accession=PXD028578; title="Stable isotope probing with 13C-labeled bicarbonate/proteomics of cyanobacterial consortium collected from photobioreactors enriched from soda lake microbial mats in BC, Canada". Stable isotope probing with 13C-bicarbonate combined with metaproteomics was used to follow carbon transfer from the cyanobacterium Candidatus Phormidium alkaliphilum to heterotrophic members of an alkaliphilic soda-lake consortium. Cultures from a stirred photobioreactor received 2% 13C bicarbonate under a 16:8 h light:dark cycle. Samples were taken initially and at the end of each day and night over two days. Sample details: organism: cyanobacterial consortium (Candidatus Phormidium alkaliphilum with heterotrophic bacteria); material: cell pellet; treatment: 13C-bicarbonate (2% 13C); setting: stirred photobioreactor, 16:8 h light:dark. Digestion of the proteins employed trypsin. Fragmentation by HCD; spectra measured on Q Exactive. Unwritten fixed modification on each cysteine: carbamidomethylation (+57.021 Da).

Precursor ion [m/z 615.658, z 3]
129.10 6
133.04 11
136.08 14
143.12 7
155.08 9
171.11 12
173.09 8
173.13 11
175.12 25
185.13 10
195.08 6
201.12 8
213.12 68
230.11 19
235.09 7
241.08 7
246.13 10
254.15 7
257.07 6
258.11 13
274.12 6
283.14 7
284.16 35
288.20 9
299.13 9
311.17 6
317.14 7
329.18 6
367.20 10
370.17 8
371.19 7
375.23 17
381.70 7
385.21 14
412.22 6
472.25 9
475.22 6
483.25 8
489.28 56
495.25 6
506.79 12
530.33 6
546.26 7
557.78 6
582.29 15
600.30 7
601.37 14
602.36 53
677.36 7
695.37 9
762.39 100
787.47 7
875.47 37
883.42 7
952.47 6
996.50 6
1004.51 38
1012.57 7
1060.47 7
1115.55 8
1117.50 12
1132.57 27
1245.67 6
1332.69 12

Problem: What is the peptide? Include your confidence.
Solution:
* [Acetyl]-AVATQSLQELCINSIR: 0.99

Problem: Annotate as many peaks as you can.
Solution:
imm. C(cam): 133.04
int VA-CO: 143.12
int AT-H2O: 155.08
int VA: 171.11
int AT: 173.09
int SL-CO: 173.13
y1: 175.12
a2: 185.13
int SL: 201.12
b2: 213.12
int TQ: 230.11
int LC-CO: 246.13
int QE: 258.11
int LC: 274.12
b3: 284.16
y2: 288.20
int TQS-H2O: 299.13
int QSL-H2O: 311.17
int TQS: 317.14
int QSL: 329.18
b4-H2O: 367.20
int LQE: 371.19
y3: 375.23
y6²⁺: 381.70
b4: 385.21
y4-NH3: 472.25
y4: 489.28
b5-H2O: 495.25
y9-H2O²⁺: 557.78
b6-H2O: 582.29
b6: 600.30
y5: 602.36
b7-H2O: 695.37
y6: 762.39
y7: 875.47
b9-H2O: 952.47
y8: 1004.51
y9-NH3: 1115.55
y9: 1132.57
y10: 1245.67
y11: 1332.69

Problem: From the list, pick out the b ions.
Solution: b2, b3, b4 and b6.

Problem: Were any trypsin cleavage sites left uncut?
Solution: None present.

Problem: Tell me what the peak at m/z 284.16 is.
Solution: m/z 284.16 is assigned as b3, that is, the first 3 residues (AVA), charge 1+.

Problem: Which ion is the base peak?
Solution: The peak at m/z 762.39 is the ion y6, which here means the last 6 residues (CINSIR), charge 1+.